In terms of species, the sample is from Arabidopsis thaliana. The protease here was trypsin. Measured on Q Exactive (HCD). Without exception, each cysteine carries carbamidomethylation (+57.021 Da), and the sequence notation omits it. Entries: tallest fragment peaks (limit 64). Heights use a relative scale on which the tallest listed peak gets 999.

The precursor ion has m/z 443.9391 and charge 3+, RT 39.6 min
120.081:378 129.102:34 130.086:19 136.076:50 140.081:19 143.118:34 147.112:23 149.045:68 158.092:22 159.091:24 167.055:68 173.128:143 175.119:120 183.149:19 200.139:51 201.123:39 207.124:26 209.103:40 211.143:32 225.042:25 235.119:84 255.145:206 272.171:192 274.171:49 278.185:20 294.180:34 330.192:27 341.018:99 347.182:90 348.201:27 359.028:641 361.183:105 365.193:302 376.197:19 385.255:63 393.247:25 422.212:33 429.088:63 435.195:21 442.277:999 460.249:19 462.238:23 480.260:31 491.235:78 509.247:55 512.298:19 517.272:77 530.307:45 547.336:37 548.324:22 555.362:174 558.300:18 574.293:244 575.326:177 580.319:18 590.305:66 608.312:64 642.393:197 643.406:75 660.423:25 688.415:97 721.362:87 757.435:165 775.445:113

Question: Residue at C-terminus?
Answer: Arginine (R).

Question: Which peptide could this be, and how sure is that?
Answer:
* NLHPLLSIGLPR, 99%

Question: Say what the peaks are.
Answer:
175.119: y1
272.171: y2
385.255: y3
442.277: y4
555.362: y5
278.185: y5^2+
642.393: y6
365.193: b3
575.326: b5
688.415: b6
775.445: b7
158.092: y1-NH3
255.145: y2-NH3
347.182: b3-H2O
558.300: b5-NH3
757.435: b7-H2O
200.139: a2
547.336: a5
660.423: a6
173.128: int(LS-CO)
183.149: int(PL-CO)
201.123: int(LS)
207.124: int(HP-CO)
211.143: int(PL)
235.119: int(HP)
348.201: int(LHP)

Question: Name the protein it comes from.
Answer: Allene oxide synthase, chloroplastic (CYP74A, Q96242), residues 250 to 261; it is shared, with other genes numbering 3.

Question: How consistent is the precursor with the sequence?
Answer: The calculated m/z is 443.9382, so the error is +2.0 ppm.

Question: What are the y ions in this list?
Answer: y1, y2, y3, y4, y5 and y6.

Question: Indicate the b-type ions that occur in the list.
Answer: b3, b5, b6 and b7.